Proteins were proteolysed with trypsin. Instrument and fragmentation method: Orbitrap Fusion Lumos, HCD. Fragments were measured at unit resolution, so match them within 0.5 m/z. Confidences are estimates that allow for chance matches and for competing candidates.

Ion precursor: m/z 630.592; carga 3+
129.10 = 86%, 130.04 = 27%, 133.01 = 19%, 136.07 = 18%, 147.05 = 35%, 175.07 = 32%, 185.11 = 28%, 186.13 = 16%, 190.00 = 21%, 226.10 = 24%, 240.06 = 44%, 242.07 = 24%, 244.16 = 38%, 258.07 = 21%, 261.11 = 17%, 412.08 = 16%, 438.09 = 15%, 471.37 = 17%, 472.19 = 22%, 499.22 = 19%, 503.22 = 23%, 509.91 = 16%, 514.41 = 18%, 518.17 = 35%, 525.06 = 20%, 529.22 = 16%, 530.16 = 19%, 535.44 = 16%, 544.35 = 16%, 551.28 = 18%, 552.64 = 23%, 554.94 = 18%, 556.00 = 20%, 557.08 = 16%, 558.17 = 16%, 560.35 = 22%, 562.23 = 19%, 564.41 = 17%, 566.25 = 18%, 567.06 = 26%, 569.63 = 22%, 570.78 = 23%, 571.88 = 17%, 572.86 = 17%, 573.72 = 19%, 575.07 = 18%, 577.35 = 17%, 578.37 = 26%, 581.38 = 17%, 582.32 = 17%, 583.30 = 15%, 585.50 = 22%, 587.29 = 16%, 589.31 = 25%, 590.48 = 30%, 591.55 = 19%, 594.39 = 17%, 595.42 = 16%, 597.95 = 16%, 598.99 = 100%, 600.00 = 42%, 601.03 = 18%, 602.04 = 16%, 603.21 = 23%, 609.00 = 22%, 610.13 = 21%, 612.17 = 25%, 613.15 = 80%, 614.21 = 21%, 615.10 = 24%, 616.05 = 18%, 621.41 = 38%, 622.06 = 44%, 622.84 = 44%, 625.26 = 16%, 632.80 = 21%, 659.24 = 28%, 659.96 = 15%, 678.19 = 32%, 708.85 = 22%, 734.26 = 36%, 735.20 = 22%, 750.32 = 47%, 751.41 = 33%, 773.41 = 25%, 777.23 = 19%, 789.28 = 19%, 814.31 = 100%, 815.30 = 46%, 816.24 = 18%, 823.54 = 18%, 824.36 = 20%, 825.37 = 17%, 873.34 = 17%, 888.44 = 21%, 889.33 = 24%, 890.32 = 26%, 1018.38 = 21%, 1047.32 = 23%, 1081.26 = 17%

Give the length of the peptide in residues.
15 residues.

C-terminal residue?
The residue is lysine (K).

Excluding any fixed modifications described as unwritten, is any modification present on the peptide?
Yes, list carbamidomethylation on C9, carbamidomethylation on C11 and carbamidomethylation on C13.

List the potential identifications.
- ENTEVHVDC(+57.02)QC(+57.02)NC(+57.02)PK: 99%

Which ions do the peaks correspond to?
147.05 y1+, 244.16 y2+, 518.17 y4+, 678.19 y5+, 1081.26 y8+, 659.24 y10++, 708.85 y11++, 773.41 y12++, 129.10 y1-H2O+, 789.28 y6-NH3+, 226.10 y2-H2O+ or b2-H2O+

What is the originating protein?
Vitellogenin (A0A913YHD6), residues 1756 to 1770.

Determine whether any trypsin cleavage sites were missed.
No missed cleavages.

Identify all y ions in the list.
y1, y2, y4, y5, y8, y10, y11 and y12.

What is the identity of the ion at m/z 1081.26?
Assignment for m/z 1081.26: y8+, i.e. the last 8 residues (DCQCNCPK), charge 1+.